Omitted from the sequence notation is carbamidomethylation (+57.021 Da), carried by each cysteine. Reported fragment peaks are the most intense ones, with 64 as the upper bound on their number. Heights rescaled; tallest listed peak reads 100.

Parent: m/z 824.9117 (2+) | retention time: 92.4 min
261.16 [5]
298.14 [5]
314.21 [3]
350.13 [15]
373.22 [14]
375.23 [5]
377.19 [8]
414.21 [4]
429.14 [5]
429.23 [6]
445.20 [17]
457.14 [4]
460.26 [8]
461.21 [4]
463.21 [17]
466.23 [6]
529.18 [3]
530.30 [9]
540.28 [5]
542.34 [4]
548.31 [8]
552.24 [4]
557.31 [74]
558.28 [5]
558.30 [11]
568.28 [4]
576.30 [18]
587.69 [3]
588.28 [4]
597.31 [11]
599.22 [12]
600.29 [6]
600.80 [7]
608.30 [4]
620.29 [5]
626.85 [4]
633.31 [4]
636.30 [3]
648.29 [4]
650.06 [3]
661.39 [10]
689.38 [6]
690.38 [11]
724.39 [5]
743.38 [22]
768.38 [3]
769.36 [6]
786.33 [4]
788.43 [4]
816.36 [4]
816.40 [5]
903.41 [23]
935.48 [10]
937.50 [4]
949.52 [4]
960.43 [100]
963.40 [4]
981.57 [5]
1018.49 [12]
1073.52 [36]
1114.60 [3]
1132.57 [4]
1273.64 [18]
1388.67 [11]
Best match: IFDSLLGCWPSPTR
Estimated probability: 0.99
Mods: only the fixed ones | Mass error: +0.6 ppm | Bonds covered: 11 of 13 | Source protein: UPF0744 protein C106.03 (SPBC106.03, Q9URV8) | Organism: Schizosaccharomyces pombe | Measured neutral mass: 1647.809 Da | Order not shown by the fragments: P12-R14
Fragment ions:
| m/z | ion |
|---|---|
| 261.16 | b2 |
| 314.21 | internal SLL |
| 350.13 | internal FDS |
| 373.22 | y3 |
| 429.23 | internal DSLL |
| 445.20 | b4-H2O |
| 460.26 | y4 |
| 463.21 | b4 |
| 540.28 | y5-NH3 |
| 548.31 | a5 |
| 557.31 | y5 |
| 558.30 | b5-H2O |
| 576.30 | b5 |
| 661.39 | a6 |
| 689.38 | b6 |
| 743.38 | y6 |
| 768.38 | y13^2+ |
| 816.40 | p-NH3^2+ |
| 903.41 | y7 |
| 960.43 | y8 |
| 1073.52 | y9 |
| 1273.64 | y11 |
| 1388.67 | y12 |

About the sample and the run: Sample: Schizosaccharomyces pombe 927. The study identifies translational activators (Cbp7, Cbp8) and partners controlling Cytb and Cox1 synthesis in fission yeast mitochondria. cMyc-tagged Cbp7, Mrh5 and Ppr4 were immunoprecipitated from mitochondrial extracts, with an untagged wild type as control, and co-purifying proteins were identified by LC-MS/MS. Protease for the digest: trypsin. These spectra were measured on timsTOF Pro.